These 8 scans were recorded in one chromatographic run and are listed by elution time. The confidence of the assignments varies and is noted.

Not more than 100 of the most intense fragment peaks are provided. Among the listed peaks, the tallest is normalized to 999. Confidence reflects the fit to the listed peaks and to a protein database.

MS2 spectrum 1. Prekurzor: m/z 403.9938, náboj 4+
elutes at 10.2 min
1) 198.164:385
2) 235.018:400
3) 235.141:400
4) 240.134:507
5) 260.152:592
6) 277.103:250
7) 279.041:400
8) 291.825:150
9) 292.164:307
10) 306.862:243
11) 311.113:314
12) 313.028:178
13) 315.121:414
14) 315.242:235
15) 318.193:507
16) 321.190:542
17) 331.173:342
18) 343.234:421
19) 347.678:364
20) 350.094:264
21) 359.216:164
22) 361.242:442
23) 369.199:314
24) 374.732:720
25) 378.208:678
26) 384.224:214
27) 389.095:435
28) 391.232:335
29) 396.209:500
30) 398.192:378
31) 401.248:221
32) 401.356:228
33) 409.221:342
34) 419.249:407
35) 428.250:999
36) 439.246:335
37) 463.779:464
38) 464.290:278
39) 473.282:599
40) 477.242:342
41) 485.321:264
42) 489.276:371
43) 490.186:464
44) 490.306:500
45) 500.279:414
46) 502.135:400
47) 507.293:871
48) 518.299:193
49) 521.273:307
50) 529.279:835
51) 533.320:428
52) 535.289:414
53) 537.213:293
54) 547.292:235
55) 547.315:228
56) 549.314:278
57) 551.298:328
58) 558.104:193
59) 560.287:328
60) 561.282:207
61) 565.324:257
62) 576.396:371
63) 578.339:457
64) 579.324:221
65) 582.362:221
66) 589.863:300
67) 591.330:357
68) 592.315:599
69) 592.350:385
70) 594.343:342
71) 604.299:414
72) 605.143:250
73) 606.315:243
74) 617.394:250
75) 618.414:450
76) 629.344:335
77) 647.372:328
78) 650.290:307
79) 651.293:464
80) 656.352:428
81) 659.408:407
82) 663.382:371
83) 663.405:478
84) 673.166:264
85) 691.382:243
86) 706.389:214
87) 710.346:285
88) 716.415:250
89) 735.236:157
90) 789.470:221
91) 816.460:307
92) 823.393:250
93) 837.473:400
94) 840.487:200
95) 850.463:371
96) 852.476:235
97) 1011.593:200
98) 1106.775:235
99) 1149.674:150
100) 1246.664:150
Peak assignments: no ion series assigned
Best match: no reliable match
Observed mass: 1611.946 Da

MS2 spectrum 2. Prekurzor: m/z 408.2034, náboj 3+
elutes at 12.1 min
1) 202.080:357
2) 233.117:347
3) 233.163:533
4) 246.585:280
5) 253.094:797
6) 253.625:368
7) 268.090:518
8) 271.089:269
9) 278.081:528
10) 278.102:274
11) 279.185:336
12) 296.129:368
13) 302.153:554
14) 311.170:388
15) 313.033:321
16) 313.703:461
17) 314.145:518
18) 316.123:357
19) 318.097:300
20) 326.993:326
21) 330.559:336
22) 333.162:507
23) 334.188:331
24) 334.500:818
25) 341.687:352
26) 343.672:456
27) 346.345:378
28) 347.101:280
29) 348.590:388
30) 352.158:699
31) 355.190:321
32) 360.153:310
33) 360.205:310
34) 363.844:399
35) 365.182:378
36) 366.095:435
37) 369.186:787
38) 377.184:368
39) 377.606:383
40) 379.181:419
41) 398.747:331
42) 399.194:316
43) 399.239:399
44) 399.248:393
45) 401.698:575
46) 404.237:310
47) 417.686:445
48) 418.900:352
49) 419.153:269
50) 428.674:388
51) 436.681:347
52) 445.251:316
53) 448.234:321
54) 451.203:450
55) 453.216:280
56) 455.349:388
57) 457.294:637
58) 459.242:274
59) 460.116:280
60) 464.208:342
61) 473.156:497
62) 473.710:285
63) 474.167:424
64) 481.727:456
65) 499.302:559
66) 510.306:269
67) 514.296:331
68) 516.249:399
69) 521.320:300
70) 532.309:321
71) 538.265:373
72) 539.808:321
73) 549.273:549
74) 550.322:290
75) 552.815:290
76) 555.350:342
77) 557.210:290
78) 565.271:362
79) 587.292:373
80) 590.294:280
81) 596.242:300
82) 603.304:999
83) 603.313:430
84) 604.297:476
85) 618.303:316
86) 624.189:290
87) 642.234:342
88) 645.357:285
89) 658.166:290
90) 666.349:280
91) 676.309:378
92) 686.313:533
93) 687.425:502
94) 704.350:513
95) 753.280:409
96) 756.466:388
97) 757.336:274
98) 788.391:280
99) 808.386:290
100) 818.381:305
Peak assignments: 233.163 a2, 253.094 y2-NH3, 253.625 y4 2+, 302.153 y5 2+, 343.672 y6-H2O 2+, 352.158 y3-NH3, 369.186 y3, 453.216 y8 2+, 481.727 y9 2+, 538.265 y10 2+, 603.304 y5, 704.350 y6, 818.381 y7
Best match: FLGSNTPHVNH
Confidence: high
Also possible: n/a
Modifications: none
Monoisotopic mass: 1221.5891 Da
Mass error: -0.6 ppm
Matched intensity: 18%
Source protein: Inositol 1,4,5-trisphosphate-gated calcium channel ITPR2 (Itpr2, Q9Z329)
Protein's organism: Mus musculus
Observed mass: 1221.588 Da
Stretches of unproven order: V9-H11

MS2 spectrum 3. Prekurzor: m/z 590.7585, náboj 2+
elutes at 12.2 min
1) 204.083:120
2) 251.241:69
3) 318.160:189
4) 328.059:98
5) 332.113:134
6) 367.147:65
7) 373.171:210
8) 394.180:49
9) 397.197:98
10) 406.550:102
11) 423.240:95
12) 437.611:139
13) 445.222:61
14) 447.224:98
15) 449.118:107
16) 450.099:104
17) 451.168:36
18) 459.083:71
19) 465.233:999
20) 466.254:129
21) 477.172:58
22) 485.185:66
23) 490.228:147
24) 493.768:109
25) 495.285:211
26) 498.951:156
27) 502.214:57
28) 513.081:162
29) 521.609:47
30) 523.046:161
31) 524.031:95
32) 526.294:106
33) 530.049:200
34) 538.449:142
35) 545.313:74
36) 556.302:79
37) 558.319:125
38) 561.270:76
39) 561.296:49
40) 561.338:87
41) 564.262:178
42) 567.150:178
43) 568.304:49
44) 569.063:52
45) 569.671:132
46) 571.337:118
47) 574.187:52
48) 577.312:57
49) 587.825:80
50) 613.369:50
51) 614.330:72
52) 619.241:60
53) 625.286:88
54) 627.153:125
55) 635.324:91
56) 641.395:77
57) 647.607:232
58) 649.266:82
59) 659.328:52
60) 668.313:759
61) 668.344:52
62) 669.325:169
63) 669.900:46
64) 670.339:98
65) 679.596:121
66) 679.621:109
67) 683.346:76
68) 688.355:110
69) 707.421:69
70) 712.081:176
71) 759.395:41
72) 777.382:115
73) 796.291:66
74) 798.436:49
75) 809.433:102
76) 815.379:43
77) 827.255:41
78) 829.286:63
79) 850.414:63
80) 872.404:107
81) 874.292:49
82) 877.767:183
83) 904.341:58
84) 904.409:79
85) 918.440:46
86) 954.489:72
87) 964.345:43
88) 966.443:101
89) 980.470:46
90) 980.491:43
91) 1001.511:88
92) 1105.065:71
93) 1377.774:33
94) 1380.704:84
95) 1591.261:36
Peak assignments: no ion series assigned
Best match: no reliable match
Observed mass: 1179.502 Da

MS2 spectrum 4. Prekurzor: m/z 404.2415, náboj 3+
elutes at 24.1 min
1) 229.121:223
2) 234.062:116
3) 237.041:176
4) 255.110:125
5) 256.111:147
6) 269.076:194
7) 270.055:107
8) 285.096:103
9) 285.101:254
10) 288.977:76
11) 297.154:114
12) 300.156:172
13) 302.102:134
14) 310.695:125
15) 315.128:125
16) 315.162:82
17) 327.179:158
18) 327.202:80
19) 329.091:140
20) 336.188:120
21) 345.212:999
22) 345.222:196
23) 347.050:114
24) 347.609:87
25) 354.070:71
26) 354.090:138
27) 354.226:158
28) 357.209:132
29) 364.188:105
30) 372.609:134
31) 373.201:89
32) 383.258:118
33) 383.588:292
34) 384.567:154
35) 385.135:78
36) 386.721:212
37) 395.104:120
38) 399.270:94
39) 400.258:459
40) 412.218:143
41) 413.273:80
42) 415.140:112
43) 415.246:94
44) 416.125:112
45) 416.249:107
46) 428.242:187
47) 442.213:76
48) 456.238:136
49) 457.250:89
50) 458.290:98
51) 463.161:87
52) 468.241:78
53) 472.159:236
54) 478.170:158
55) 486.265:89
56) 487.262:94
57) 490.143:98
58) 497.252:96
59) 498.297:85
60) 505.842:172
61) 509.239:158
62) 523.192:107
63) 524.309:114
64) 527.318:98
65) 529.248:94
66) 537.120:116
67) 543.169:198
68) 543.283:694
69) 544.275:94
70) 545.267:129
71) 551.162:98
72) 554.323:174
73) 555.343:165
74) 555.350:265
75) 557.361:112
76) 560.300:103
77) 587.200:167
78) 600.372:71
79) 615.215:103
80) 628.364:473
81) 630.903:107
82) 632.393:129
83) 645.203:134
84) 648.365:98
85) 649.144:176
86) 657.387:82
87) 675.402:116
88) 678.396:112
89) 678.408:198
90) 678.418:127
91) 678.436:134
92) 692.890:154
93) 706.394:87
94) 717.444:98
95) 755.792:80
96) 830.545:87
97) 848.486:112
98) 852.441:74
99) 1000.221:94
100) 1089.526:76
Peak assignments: 229.121 b2, 327.202 y3-H2O, 345.212 y3, 354.226 y7-H2O 2+, 357.209 b3, 458.290 y4, 468.241 b4-H2O, 486.265 b4, 543.283 b5, 555.350 y5, 848.486 b8-H2O
Best match: DIKEGIPLPTK
Confidence: fairly high
Also possible: n/a
Modifications: none
Monoisotopic mass: 1209.6969 Da
Mass error: +4.8 ppm
Matched intensity: 20%
Source protein: Large ribosomal subunit protein uL11m (Mrpl11, Q9CQF0)
Protein's organism: Mus musculus
Observed mass: 1209.703 Da
Stretches of unproven order: D1-I2, P9-K11

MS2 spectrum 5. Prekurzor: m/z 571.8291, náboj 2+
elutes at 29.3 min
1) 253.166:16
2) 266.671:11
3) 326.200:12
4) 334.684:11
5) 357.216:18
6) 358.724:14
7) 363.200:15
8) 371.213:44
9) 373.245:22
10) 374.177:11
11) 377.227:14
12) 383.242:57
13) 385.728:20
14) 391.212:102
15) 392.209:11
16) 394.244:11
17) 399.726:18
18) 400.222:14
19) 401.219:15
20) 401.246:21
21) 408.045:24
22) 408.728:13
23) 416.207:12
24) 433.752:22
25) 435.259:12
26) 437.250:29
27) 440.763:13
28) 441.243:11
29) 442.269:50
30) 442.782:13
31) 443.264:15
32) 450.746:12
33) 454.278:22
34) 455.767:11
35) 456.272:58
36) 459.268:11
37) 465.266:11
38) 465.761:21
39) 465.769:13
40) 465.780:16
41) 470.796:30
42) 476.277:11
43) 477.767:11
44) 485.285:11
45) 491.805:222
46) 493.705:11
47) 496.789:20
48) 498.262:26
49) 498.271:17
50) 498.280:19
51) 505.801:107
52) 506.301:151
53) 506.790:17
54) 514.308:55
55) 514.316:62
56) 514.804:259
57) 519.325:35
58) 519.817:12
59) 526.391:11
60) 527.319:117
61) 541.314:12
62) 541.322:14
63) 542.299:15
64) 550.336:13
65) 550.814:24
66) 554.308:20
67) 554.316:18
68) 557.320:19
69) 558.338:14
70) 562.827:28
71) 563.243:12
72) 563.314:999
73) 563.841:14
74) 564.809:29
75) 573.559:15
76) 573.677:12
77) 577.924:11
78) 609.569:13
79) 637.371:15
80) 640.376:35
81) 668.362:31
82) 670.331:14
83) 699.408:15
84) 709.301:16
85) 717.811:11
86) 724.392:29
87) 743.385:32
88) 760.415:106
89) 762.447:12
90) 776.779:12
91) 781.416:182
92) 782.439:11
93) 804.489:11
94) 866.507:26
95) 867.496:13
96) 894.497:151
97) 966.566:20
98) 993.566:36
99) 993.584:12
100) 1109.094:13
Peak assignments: 371.213 b6 2+, 383.242 b3, 391.212 b7-NH3 2+, 399.726 b7 2+, 416.207 internal AMRG, 437.250 b4-NH3, 454.278 b4, 456.272 b8 2+, 505.801 b9 2+, 506.790 y9-NH3 2+, 541.314 y5-NH3, 558.338 y5, 562.827 parent-H2O 2+, 563.314 parent-NH3 2+, 724.392 b6-NH3, 743.385 y7-NH3, 760.415 y7, 781.416 b7-NH3, 894.497 b8-NH3, 993.566 b9-NH3
Best match: [Acetyl]-ALRAMRGIVN
Confidence: high
Also possible: n/a
Modifications: acetylation on the N-terminus
Monoisotopic mass: 1141.6390 Da
Mass error: +4.1 ppm
Matched intensity: 50%
Source protein: V-type proton ATPase subunit B, brain isoform (Atp6v1b2, P62814)
Protein's organism: Mus musculus
Observed mass: 1141.644 Da
Stretches of unproven order: A1-R3

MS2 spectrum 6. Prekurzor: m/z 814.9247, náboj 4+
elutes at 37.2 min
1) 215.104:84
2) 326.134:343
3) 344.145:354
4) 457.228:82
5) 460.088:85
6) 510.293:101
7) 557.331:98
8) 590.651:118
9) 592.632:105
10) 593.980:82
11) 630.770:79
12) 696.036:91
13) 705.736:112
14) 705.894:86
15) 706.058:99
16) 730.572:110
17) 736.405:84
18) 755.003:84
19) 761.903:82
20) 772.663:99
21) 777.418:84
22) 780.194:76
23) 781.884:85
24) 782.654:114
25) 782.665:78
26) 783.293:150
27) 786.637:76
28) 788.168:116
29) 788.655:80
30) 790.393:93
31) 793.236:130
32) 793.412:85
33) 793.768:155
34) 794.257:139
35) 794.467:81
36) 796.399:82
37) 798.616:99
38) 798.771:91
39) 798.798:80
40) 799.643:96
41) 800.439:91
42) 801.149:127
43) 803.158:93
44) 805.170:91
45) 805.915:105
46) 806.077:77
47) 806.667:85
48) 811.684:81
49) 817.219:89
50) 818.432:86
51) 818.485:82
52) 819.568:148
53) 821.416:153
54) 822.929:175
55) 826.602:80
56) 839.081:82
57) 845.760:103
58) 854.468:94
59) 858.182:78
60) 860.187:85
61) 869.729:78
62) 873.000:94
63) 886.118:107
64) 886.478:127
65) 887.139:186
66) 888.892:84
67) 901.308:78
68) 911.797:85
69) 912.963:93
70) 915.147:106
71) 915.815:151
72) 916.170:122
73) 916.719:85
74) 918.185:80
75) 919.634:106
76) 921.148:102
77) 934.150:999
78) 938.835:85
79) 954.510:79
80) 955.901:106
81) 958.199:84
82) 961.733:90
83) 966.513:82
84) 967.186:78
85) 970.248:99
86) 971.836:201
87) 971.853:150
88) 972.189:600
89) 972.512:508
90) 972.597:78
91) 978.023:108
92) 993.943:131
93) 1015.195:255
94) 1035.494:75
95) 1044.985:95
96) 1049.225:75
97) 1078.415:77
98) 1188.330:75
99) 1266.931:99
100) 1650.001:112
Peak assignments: no ion series assigned
Best match: no confident match
Observed mass: 3255.670 Da

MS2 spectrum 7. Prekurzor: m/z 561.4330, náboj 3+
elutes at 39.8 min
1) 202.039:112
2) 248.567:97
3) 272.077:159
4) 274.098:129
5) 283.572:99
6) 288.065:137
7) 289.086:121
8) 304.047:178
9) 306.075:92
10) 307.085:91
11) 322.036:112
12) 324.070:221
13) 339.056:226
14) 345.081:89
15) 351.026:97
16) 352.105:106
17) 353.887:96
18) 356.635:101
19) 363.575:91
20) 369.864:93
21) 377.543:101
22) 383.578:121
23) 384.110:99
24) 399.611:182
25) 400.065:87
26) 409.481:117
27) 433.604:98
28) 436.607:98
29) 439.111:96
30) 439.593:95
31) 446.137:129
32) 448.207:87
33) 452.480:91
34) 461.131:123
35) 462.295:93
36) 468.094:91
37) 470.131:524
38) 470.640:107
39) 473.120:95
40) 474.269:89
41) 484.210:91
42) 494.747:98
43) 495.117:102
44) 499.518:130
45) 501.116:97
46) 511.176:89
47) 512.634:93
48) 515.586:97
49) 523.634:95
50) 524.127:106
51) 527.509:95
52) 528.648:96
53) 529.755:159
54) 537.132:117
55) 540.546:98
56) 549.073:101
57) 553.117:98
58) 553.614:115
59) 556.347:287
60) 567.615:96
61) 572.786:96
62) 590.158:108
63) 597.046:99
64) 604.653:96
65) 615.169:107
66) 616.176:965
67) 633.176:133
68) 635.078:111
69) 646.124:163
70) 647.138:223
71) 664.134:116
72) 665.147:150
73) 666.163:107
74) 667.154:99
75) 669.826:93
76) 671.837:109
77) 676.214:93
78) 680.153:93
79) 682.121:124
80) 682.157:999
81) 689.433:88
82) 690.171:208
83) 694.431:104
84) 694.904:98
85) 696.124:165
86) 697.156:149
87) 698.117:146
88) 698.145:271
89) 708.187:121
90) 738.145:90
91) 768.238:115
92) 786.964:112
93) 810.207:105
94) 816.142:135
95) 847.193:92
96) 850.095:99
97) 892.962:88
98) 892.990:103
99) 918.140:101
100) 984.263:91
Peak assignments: no ion series assigned
Best match: unknown
Observed mass: 1681.277 Da

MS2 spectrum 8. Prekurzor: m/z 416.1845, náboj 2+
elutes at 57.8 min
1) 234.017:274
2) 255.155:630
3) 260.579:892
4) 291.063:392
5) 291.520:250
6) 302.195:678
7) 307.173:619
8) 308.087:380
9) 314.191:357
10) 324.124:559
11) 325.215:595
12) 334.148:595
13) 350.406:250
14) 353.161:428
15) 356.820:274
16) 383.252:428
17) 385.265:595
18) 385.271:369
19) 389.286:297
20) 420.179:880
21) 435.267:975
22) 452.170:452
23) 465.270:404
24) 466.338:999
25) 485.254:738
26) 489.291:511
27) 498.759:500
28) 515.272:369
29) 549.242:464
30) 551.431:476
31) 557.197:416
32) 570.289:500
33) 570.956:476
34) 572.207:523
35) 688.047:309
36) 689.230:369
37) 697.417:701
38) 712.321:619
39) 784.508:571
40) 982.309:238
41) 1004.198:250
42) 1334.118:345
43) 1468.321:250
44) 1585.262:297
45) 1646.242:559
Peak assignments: 572.207 b9
Best match: GGDGGGGGGLAG
Confidence: low
Also possible: n/a
Observed mass: 830.354 Da

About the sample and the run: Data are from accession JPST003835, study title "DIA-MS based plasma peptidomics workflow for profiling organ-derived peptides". The biological material was derived from Mus musculus. The peptides were analyzed without enzymatic digestion. The instrument was timsTOF HT.